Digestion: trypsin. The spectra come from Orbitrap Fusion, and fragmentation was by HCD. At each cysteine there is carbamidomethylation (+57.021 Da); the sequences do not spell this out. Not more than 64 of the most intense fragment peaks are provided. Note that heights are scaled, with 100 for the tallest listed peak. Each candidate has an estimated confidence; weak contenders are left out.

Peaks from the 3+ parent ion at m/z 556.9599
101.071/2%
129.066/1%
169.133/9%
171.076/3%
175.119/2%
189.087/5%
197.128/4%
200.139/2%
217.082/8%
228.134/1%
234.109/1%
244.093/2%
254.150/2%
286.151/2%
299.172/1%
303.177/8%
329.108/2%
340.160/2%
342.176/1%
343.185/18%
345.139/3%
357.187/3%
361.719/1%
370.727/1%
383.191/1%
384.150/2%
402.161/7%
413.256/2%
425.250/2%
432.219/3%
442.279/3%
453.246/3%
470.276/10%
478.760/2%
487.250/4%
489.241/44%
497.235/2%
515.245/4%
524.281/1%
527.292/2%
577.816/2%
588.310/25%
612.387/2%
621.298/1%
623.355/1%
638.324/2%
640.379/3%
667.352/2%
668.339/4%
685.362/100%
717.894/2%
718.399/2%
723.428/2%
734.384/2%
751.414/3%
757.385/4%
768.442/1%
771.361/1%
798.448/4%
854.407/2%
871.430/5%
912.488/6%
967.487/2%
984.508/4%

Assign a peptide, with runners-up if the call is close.
TDQGIK[+114.0429]NLPVGEAGR
Estimated confidence: 0.99

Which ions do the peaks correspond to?
- y1 +R, 175.12
- y3 +AG, 303.18
- y4 +E, 432.22
- y5 +G, 489.24
- y6 +V, 588.31
- y7 +P, 685.36
- y7(2+), 343.19
- y8 +L, 798.45
- y9 +N, 912.49
- y10(2+) +K[+114.0429], 577.82
- b2 +TD, 217.08
- b3 +Q, 345.14
- b4 +G, 402.16
- b5 +I, 515.25
- b6 +K[+114.0429], 757.39
- b7 +N, 871.43
- b8 +L, 984.51
- y3-NH3, 286.15
- y7-H2O, 667.35
- y7-NH3, 668.34
- y13-H2O(2+), 717.89
- b4-H2O, 384.15
- b5-H2O, 497.24
- b7-NH3, 854.41
- b8-NH3, 967.49
- a2, 189.09
- a5, 487.25
- internal-AG, 129.07
- internal-PV-CO, 169.13
- internal-PV, 197.13
- internal-NL-CO, 200.14
- internal-NL, 228.13
- internal-DQ, 244.09
- internal-PVG, 254.15
- internal-QGI, 299.17
- internal-K[+114.0429]N, 357.19
- internal-PVGE, 383.19
- internal-GIK[+114.0429]N, 527.29
- immonium Q, 101.07
- y13-H2O(2+) M+1, 718.40

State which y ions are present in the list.
y1, y3, y4, y5, y6, y7, y8, y9 and y10.